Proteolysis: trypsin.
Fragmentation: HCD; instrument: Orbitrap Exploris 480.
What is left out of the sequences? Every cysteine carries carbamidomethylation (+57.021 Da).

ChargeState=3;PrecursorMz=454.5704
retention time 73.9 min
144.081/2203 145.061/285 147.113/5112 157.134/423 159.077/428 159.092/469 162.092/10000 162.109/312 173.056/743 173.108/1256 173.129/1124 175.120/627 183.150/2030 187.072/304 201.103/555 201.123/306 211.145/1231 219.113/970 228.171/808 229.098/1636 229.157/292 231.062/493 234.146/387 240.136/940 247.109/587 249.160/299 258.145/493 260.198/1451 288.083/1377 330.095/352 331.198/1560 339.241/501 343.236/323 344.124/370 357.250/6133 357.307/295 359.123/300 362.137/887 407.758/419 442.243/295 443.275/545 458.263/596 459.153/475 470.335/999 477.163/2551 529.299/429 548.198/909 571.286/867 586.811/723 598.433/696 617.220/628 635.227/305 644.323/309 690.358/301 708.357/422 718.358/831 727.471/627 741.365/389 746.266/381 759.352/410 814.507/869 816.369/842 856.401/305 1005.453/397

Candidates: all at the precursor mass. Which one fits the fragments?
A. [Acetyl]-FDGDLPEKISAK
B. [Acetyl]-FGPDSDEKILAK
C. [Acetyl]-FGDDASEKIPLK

[Acetyl]-FGDDASEKIPLK (C). b and y ions that find a matching peak: 6 for A, 3 for B and 16 for C.

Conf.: 90%
What each peak is:
145.061 → int(GD-CO)
147.113 → y1
159.077 → int(AS)
162.092 → a1
173.056 → int(GD)
183.150 → int(IP-CO)
187.072 → int(DA)
211.145 → int(IP)
219.113 → a2
229.098 → b2-H2O
231.062 → int(DD)
240.136 → int(EK-H2O)
247.109 → b2
258.145 → int(EK)
260.198 → y2
288.083 → int(GDD)
339.241 → y3-H2O
344.124 → b3-H2O
357.250 → y3
359.123 → int(GDDA)
362.137 → b3
407.758 → y7^2
443.275 → y8^2
458.263 → int(SEKI)
459.153 → b4-H2O
470.335 → y4
477.163 → b4
548.198 → b5
586.811 → y11^2
598.433 → y5
617.220 → b6-H2O
635.227 → b6
727.471 → y6
746.266 → b7-H2O
814.507 → y7
1005.453 → b9